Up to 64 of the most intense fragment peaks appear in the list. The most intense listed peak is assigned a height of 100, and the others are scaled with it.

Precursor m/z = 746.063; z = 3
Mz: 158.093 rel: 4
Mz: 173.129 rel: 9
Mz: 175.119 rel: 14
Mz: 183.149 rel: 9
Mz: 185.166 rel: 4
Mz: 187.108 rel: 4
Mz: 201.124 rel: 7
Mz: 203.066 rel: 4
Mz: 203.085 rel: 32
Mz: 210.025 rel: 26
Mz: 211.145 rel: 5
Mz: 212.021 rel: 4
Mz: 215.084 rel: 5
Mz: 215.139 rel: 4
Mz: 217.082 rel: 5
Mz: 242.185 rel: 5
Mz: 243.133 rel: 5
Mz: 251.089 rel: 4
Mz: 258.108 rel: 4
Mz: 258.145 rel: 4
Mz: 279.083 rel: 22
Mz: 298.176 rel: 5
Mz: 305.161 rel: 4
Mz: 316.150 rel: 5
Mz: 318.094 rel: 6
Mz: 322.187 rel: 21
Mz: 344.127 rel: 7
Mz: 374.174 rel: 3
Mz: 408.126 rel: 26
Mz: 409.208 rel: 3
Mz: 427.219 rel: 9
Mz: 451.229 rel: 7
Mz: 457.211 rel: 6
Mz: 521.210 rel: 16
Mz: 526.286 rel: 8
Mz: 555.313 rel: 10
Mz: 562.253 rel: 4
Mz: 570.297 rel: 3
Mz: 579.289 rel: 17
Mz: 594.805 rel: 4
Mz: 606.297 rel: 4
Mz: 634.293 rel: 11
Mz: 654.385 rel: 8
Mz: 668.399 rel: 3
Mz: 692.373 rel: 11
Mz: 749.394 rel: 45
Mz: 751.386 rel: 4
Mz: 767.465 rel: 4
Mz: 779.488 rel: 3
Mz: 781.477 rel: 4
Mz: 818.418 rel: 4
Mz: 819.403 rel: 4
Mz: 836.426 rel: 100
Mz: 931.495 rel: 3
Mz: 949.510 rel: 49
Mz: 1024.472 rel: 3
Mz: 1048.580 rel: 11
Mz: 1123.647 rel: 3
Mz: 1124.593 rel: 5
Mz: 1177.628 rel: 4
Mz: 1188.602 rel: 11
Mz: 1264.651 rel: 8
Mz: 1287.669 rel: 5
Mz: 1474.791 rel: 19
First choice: MM[+15.9949]ELLKPLSEVISGIQEFR (55%); alternatively M[+15.9949]MELLKPLSEVISGIQEFR (40%)
Same sequence; the site is what is uncertain.
Protein: CAP N-terminal domain-containing protein (DPMN_070863, A0A9D3Z251)
What each peak is for the first candidate:
- 836.426: y(7)
- 949.510: y(8)
- 749.394: y(6)
- 408.126: b(3)
- 279.083: b(2)
- 322.187: y(2)
- 1474.791: y(13)
- 579.289: y(4)
- 521.210: b(4)
- 175.119: y(1)
- 1048.580: y(9)
- 1188.602: b(10)
- 634.293: b(5)
- 692.373: y(5)
- 183.149: int PL-CO
- 427.219: int PLSE
- 173.129: int LS-CO
- 526.286: int PLSEV
- 1264.651: y(11)
- 344.127: b(3)-CH4SO
- 201.124: int LS
- 451.229: y(3)
- 457.211: b(4)-CH4SO
- 217.082: int SE
- 243.133: int EL
- 211.145: int PL
- 215.084: b(2)-CH4SO
- 316.150: int SEV
- 298.176: int PLS
- 1287.669: b(11)
- 242.185: int LK
- 305.161: y(2)-NH3
- 819.403: y(7)-NH3
- 594.805: b(10) 2+
- 1177.628: y(10)
- 606.297: a(5)
- 215.139: int EL-CO
- 158.093: y(1)-NH3
- 258.108: int QE
- 818.418: y(7)-H2O
- 251.089: a(2)
- 258.145: int ISG
- 931.495: y(8)-H2O
- 570.297: b(5)-CH4SO

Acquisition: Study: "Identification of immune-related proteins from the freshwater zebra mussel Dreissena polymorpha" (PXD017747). The material is from Dreissena polymorpha. Peptides were produced with trypsin as the protease. Instrument for these spectra: Q Exactive HF.